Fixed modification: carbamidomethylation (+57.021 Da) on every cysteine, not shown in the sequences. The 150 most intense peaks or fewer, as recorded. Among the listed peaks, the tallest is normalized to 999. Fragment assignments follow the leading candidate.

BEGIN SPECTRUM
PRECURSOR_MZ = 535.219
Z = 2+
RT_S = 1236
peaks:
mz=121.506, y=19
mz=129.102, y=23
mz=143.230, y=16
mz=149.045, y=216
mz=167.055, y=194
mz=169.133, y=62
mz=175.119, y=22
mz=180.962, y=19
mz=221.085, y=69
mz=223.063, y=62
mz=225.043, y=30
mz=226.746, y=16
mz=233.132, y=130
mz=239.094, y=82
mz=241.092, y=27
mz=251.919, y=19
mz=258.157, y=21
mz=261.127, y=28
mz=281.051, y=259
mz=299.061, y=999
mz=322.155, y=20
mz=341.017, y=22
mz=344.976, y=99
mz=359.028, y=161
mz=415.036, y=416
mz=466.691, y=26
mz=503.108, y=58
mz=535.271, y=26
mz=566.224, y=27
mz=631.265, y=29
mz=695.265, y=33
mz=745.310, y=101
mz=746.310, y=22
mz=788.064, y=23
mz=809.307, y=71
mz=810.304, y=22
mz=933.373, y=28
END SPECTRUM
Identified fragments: y1+ (175.119), y2+ (322.155), y4+ (566.224), y5+ (695.265), y6+ (809.307), b2+ (261.127), y2-CH4SO+ (258.157), y5-CH4SO+ (631.265), y6-CH4SO+ (745.310), a2+ (233.132), y6-CH4SO+ isotope (746.310), y6+ isotope (810.304)
Suggested sequence: M[Oxidation]LNEDEM[Oxidation]R
Match probability: 90%
Theoretical neutral mass: 1068.4216 Da; Bond coverage: 5 of 7; Measured neutral mass: 1068.423 Da; Residues whose order the peaks leave open: M1-L2, D5-E6

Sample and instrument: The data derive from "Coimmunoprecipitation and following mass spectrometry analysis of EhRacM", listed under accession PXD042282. In terms of species, the sample is from Entamoeba histolytica HM-1:IMSS. Recorded for this sample: strain: HM-1:IMSS; material: trophozoites; genotype: HA-EhRacM overexpression; treatment: DSP crosslinking; medium: BIS medium; extract: anti-HA co-immunoprecipitation eluate. The protein sample was treated with trypsin for digestion. MS instrument: Orbitrap Fusion Lumos.